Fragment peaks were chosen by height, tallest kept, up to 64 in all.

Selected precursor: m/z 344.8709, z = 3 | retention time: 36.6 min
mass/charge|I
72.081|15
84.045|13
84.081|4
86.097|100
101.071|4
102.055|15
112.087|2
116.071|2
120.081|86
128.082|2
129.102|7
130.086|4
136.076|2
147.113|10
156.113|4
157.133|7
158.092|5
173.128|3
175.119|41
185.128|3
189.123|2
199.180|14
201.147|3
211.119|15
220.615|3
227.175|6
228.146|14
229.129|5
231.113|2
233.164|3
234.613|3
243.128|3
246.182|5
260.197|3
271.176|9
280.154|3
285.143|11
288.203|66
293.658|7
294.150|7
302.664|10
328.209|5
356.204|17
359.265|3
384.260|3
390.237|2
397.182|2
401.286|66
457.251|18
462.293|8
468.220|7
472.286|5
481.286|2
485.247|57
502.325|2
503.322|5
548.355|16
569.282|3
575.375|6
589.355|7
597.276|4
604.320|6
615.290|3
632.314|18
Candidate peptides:
1. ARQEFLLR: near certain
Mods: none
Formula: C46H77N15O12
Mass error: +3.1 ppm
Bond coverage: 7 of 7
Observed mass: 1031.591 Da
Annotation: {"86.097": "Imm-L/I", "120.081": "Imm-F", "288.203": "y2", "401.286": "y3", "485.247": "b4", "175.119": "y1", "457.251": "a4", "632.314": "b5", "356.204": "b3", "548.355": "y4", "211.119": "b2-NH3", "102.055": "Imm-E", "228.146": "b2", "199.180": "internal LL-CO", "84.045": "Imm-E-H2O", "271.176": "y2-NH3", "468.220": "b4-NH3", "604.320": "a5", "227.175": "internal LL", "158.092": "y1-NH3", "328.209": "a3", "101.071": "Imm-Q", "615.290": "b5-NH3", "243.128": "b4++", "201.147": "y3++", "384.260": "y3-NH3", "234.613": "b4-NH3++", "112.087": "Imm-R-NH3", "481.286": "y7++"}

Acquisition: Cleaved with trypsin. The measurements used Orbitrap Fusion as the mass spectrometer and HCD for fragmentation.